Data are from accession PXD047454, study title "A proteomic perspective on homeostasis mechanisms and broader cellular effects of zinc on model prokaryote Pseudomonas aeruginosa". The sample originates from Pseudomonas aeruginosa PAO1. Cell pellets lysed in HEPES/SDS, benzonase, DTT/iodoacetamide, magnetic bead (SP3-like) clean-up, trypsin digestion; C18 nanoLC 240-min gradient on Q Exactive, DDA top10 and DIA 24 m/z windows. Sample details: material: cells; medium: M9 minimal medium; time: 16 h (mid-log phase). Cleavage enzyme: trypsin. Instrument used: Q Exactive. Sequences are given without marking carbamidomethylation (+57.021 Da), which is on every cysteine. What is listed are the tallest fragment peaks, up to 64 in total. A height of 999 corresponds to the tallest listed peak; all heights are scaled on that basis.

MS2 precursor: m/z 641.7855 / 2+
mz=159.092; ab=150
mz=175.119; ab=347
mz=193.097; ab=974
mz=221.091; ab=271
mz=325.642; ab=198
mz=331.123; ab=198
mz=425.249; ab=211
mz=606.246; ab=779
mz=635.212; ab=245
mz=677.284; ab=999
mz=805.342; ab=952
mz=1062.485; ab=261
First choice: GYSGLQASGDGDR
Chance of being right: 90%
Modified residues: none
Calculated monoisotopic mass: 1281.5586 Da
Precursor error: -1.6 ppm
Bond coverage: 5 of 12
From protein: Aliphatic amidase (amiE, P11436)
Residues: 283-295
Species: Pseudomonas aeruginosa
Stretches of unproven order: G1-Y2, S3-L5, S8-D12
Annotation:
175.119  y1
606.246  y6
677.284  y7
805.342  y8
1062.485  y11
221.091  b2
193.097  a2
331.123  int. ASGD